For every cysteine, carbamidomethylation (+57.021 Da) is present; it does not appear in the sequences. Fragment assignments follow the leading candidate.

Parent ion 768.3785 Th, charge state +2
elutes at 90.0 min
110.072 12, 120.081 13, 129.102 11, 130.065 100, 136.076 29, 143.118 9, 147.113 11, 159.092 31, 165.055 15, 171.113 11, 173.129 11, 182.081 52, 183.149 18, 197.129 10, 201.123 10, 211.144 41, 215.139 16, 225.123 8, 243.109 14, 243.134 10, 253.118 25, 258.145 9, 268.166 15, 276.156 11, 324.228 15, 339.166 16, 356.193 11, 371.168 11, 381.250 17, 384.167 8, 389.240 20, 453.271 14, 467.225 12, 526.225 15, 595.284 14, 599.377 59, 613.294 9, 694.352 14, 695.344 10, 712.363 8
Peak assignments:
182.081	y1
253.118	y2
243.134	b2
613.294	b5
712.363	b6
225.123	b2-H2O
339.166	b3-H2O
467.225	b4-H2O
595.284	b5-H2O
694.352	b6-H2O
215.139	a2
356.193	int. LNQ
371.168	int. NQQ
136.076	Imm-Y
159.092	Imm-W
Top candidate: ELNQQVANWTVAY
Assignment confidence: 90%
Lower-ranked matches: none in contention
Theoretical neutral mass: 1534.7416 Da
Intensity explained: 36%
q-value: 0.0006
Neutral mass: 1534.742 Da

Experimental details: This sample is of Staphylococcus aureus origin. Sample conditions: strain: SA191REV (sequence type 239); material: cells; medium: LB. enzyme=trypsin. Measured on Q Exactive HF.